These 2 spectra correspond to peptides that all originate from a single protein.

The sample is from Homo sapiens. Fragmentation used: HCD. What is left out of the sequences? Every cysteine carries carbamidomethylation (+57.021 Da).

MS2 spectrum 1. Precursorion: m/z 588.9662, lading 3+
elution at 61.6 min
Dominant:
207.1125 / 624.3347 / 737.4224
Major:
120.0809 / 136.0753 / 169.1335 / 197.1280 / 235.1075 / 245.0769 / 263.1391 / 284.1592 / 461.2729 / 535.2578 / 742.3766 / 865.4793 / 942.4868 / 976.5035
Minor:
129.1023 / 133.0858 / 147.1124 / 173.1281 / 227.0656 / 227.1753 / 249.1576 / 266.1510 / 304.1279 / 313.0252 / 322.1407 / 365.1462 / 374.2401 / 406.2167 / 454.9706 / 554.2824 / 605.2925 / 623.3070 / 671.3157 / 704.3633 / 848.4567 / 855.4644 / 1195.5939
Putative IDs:
  EDLPVSMQQIYSNLK (99%)
Interpreted peaks: 147.1124: y1, 374.2401: y3, 461.2729: y4, 624.3347: y5, 737.4224: y6, 865.4793: y7, 704.3633: y12^2+, 245.0769: b2, 554.2824: b5, 129.1023: y1-H2O, 848.4567: y7-NH3, 976.5035: y8-NH3, 227.0656: b2-H2O, 623.3070: b6-H2O, 169.1335: int PV-CO, 197.1280: int PV, 266.1510: int PVS-H2O, 284.1592: int PVS, 365.1462: int YSN, 671.3157: int PVSMQQ, 136.0753: imm. Y

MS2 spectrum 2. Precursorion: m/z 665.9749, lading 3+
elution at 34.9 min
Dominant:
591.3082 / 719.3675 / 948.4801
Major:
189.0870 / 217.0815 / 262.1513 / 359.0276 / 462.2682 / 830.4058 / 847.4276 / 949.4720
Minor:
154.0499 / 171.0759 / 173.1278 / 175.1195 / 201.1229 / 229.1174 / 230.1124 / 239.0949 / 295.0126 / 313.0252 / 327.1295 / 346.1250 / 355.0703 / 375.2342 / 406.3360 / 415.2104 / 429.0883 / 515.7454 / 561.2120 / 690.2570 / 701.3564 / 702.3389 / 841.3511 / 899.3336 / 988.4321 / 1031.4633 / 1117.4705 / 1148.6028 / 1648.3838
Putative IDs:
  SEENTEGTSLTQQESLSR (99%)
Interpreted peaks: 175.1195: y1, 262.1513: y2, 375.2342: y3, 462.2682: y4, 591.3082: y5, 719.3675: y6, 847.4276: y7, 948.4801: y8, 1148.6028: y10, 217.0815: b2, 346.1250: b3, 561.2120: b5, 690.2570: b6, 701.3564: y6-H2O, 702.3389: y6-NH3, 830.4058: y7-NH3, 415.2104: y7-H2O^2+, 189.0870: a2, 173.1278: int SL-CO, 201.1229: int SL, 230.1124: int TQ

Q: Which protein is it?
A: Interleukin-20 receptor subunit alpha (IL20RA, Q9UHF4).

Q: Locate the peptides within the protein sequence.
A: EDLPVSMQQIYSNLK (166-180), SEENTEGTSLTQQESLSR (373-390).

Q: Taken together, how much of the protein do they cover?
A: Residue count: 33 covered of 553 total (6%).